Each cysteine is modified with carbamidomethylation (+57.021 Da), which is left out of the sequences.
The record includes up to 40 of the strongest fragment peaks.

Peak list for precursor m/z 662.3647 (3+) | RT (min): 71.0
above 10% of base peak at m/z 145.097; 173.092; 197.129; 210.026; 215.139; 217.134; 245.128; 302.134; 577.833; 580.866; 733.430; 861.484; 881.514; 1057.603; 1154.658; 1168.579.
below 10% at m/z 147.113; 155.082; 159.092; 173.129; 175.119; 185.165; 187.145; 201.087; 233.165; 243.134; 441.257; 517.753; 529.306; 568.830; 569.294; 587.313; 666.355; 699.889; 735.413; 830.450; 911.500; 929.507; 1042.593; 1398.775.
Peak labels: 145.10 is a2; 147.11 is y1; 155.08 is b2-H2O; 173.09 is b2; 187.15 is internal-LT-CO; 197.13 is internal-PV; 201.09 is internal-AE; 215.14 is internal-LT; 217.13 is internal-PF-CO; 243.13 is internal-EL; 245.13 is internal-PF; 302.13 is b3; 529.31 is y10++; 569.29 is b6-H2O; 577.83 is y11++; 699.89 is y13++; 733.43 is y6; 735.41 is y14++; 861.48 is y8; 1057.60 is y10; 1154.66 is y11; 1398.78 is y13
Peptide matches:
#1 TAELTAPFPPVGAPVKFN(+0.98)K [0.99]
Formula: C94H145N21O26; Precursor mass error: +2.7 ppm; Intensity explained: 72%; Bonds covered: 9 of 18; Observed mass: 1984.072 Da

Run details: Origin (species): Homo sapiens. Conditions of this sample: material: lung tissue; clinical group: lung adenocarcinoma tumor; method: nanoLC-MS/MS, Q Exactive Plus, data-dependent, label-free. Ions fragmented via HCD.